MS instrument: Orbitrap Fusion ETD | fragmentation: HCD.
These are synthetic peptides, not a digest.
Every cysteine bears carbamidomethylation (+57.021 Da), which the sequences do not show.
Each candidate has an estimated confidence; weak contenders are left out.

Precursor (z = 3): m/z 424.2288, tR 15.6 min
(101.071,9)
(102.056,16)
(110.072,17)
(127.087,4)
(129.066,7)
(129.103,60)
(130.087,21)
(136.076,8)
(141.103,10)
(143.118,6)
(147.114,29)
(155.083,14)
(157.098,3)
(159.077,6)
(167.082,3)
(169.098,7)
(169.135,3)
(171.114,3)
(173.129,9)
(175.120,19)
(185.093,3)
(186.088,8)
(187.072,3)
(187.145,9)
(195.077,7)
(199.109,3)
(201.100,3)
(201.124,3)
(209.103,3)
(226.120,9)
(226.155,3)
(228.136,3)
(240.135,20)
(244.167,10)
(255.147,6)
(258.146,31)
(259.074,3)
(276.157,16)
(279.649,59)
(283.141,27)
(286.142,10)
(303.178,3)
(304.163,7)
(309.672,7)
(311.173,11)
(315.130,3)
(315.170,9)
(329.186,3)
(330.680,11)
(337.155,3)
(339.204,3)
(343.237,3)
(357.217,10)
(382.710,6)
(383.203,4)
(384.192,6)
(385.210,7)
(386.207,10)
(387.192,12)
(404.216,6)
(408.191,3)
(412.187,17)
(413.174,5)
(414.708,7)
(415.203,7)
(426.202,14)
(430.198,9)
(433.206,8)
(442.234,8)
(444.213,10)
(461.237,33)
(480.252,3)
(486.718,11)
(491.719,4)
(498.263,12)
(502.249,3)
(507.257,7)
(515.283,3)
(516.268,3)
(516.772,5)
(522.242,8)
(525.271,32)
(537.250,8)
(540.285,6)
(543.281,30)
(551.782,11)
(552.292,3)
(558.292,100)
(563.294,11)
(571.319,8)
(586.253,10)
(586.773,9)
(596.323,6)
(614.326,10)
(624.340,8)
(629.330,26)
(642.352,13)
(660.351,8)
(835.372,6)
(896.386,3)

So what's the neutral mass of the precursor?
First m/z − 1.00728, then × 3: 1269.665 Da.

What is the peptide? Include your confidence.
- KADEVVAPGQEK [secure, 99%]

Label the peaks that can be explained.
101.071 is immonium Q, 102.056 is immonium E, 127.087 is internal-PG-CO, 129.103 is y1-H2O, 130.087 is y1-NH3, 141.103 is internal-AP-CO, 143.118 is internal-VA-CO, 147.114 is y1, 155.083 is internal-PG, 159.077 is internal-AD-CO, 169.098 is internal-AP, 171.114 is internal-VA, 186.088 is internal-GQ, 187.072 is internal-AD, 226.120 is internal-APG, 258.146 is y2-H2O, 276.157 is y2, 279.649 is y5^2, 283.141 is internal-PGQ, 315.130 is internal-GQE, 315.170 is b3, 386.207 is y3-H2O, 387.192 is y3-NH3, 404.216 is y3, 412.187 is internal-PGQE, 426.202 is b4-H2O, 444.213 is b4, 461.237 is y4, 498.263 is b10^2, 515.283 is a5, 525.271 is b5-H2O, 540.285 is y5-H2O, 543.281 is b5, 558.292 is y5, 624.340 is b6-H2O, 629.330 is y6, 642.352 is b6

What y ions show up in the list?
y1, y2, y3, y4, y5 and y6.

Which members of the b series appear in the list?
b3, b4, b5, b6 and b10.

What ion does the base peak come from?
m/z 558.292: y5, the last 5 residues (PGQEK), charge 1+.